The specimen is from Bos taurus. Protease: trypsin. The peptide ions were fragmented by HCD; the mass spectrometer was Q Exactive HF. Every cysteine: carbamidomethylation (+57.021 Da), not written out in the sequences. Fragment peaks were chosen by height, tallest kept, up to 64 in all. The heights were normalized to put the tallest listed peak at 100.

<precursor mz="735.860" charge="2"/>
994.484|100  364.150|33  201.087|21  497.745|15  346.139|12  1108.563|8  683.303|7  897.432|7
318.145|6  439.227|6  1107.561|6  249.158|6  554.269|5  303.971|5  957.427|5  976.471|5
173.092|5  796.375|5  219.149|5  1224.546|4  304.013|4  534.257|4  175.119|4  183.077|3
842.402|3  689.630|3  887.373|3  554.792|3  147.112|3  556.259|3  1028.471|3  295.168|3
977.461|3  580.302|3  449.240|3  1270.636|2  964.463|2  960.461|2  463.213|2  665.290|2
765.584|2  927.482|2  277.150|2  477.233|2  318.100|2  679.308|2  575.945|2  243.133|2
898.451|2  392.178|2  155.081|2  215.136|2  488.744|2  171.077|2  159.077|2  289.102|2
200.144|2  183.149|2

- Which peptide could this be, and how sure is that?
  EAYLPTIEDTYR
Confidence: 99%

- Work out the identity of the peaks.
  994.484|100 [y8]  364.150|33 [b3]  201.087|21 [b2]  497.745|15 [y8 2+]  346.139|12 [b3-H2O]  1108.563|8 [y9 13C]  683.303|7 [y5]  897.432|7 [y7]
318.145|6 [none]  439.227|6 [y3]  1107.561|6 [y9]  249.158|6 [none]  554.269|5 [none]  303.971|5 [none]  957.427|5 [none]  976.471|5 [y8-H2O]
173.092|5 [a2]  796.375|5 [y6]  219.149|5 [none]  1224.546|4 [none]  304.013|4 [none]  534.257|4 [none]  175.119|4 [y1]  183.077|3 [b2-H2O]
842.402|3 [none]  689.630|3 [none]  887.373|3 [none]  554.792|3 [none]  147.112|3 [none]  556.259|3 [int. PTIED]  1028.471|3 [none]  295.168|3 [none]
977.461|3 [y8-NH3]  580.302|3 [none]  449.240|3 [a4]  1270.636|2 [y10]  964.463|2 [none]  960.461|2 [none]  463.213|2 [none]  665.290|2 [y5-H2O]
765.584|2 [none]  927.482|2 [none]  277.150|2 [none]  477.233|2 [b4]  318.100|2 [none]  679.308|2 [none]  575.945|2 [none]  243.133|2 [int. IE]
898.451|2 [none]  392.178|2 [none]  155.081|2 [none]  215.136|2 [none]  488.744|2 [y8-H2O 2+]  171.077|2 [none]  159.077|2 [none]  289.102|2 [none]
200.144|2 [none]  183.149|2 [none]